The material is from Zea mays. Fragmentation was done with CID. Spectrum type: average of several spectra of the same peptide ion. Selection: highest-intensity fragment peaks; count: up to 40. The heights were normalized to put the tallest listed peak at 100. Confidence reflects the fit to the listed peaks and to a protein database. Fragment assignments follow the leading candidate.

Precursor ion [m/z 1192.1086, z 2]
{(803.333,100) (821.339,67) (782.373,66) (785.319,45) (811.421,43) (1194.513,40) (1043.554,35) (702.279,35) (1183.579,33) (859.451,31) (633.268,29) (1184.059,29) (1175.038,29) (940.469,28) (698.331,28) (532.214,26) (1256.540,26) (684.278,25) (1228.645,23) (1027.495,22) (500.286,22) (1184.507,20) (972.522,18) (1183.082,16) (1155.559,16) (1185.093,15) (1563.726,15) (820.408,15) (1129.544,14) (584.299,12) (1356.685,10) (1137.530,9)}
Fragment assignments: 859.451 y_8 | 972.522 y_9 +L | 1043.554 y_10 +A | 1228.645 y_12 +GQ | 1356.685 y_13 +Q | 584.299 b_6 | 698.331 b_7 +N | 811.421 b_8 +I | 940.469 b_9 +E | 1027.495 b_10 +S | 1155.559 b_11 +Q | 1137.530 b_11-H2O | 1183.082 p-H2O++ | 1183.579 p-NH3++
Candidate peptides:
  GLQDIGNIESQGQALTDQTVAPK (90%)
PTMs: none
Share of listed intensity explained: 34%
Bond coverage: 9 of 22
Residues the ladder does not order: G1-G6, G12-Q13, T16-K23